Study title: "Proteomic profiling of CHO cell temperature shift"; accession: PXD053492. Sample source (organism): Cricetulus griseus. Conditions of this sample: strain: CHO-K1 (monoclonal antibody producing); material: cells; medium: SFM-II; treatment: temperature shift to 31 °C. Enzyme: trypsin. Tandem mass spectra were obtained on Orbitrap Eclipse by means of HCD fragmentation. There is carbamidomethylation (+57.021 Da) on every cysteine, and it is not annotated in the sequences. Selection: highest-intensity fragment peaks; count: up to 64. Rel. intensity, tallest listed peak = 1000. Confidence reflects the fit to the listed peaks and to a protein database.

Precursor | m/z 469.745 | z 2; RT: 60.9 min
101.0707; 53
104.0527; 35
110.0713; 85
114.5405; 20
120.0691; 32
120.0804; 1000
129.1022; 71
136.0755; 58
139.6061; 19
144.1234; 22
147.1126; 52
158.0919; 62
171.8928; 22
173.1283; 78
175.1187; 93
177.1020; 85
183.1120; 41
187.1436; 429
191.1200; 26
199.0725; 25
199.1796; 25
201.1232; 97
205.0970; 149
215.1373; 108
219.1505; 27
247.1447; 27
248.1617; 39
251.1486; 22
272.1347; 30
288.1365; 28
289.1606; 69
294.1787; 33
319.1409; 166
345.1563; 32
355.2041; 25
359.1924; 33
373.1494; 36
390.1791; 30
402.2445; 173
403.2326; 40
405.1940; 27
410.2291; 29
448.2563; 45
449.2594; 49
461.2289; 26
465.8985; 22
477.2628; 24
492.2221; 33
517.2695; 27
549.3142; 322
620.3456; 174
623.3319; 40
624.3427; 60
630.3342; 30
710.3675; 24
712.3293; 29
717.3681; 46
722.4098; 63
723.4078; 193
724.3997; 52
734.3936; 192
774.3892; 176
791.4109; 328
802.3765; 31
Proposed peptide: FGNAFLNR
ID confidence: 0.99
Modified residues: none
Elemental formula: C43H63N13O11
Monoisotopic mass: 937.4770 Da
Precursor neutral mass: 937.475 Da
Residues whose order the peaks leave open: none
Assigned peaks:
175.1187	y1+ +R
289.1606	y2+ +N
402.2445	y3+ +L
549.3142	y4+ +F
620.3456	y5+ +A
734.3936	y6+ +N
791.4109	y7+ +G
205.0970	b2+ +FG
319.1409	b3+ +N
390.1791	b4+ +A
158.0919	y1-NH3+
272.1347	y2-NH3+
717.3681	y6-NH3+
359.1924	y6-NH3++
774.3892	y7-NH3+
373.1494	b4-NH3+
177.1020	a2+
461.2289	p-NH3++
120.0804	imm F